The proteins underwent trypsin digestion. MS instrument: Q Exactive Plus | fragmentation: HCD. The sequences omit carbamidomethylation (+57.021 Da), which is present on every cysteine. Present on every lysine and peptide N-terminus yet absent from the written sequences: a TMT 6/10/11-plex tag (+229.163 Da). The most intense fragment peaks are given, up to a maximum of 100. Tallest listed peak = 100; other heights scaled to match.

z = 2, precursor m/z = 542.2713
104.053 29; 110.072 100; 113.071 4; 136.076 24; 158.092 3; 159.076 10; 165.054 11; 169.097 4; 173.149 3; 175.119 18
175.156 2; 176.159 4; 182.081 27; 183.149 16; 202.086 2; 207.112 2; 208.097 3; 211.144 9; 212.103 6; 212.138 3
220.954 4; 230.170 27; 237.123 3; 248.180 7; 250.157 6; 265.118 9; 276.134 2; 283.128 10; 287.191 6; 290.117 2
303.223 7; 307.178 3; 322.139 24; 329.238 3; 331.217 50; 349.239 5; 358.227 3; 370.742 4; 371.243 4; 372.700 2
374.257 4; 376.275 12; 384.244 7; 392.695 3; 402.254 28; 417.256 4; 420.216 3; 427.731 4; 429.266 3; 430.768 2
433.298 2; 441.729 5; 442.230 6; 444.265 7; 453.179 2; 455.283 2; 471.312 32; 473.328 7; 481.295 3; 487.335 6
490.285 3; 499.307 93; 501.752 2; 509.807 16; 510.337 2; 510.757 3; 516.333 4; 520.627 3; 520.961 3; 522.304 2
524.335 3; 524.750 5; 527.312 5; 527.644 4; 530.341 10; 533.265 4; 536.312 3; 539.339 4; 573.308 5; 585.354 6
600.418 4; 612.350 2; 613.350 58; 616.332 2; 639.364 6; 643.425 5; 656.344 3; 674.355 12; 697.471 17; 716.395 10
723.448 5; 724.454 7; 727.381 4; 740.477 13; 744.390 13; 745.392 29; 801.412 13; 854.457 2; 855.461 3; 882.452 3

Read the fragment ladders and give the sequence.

Precursor m/z = 542.2713, charge = 2+, neutral mass = 1082.528 Da.

With a proton (1.007) as the starting point, the b ladder from the N-terminus reads:
b1 331.217: +330.210 = T with the terminal +229.16
b2 402.254: +71.037 = A
b3 499.307: +97.053 = P
b4 613.350: +114.043 = N
b5 744.390: +131.040 = M
b6 801.412: +57.022 = G
How far from the last b ion to MH+ minus water? 264.11 = possibly T + Y

So far the sequence reads TAPNMG(264.11 Da), with masses in place of the unread parts.

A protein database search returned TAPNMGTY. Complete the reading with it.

TY accounts for the 264.11 gap (calc. 264.111).
Total: 1082.527 Da calculated, 1082.528 Da from the precursor.

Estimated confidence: secure
Peak labels: 104.053 Imm-M | 136.076 Imm-Y | 159.076 GT internal | 169.097 AP internal | 182.081 y1 | 212.103 PN internal | 230.170 whole tag | 265.118 y2-H2O | 283.128 y2 | 290.117 MGT internal | 303.223 a1 | 322.139 y3-H2O | 331.217 b1 | 374.257 a2 | 384.244 b2-H2O | 402.254 b2 | 453.179 y4-H2O | 471.312 a3 | 481.295 b3-H2O | 499.307 b3 | 533.265 precursor-H2O^2 | 585.354 a4 | 613.350 b4 | 716.395 a5 | 744.390 b5 | 801.412 b6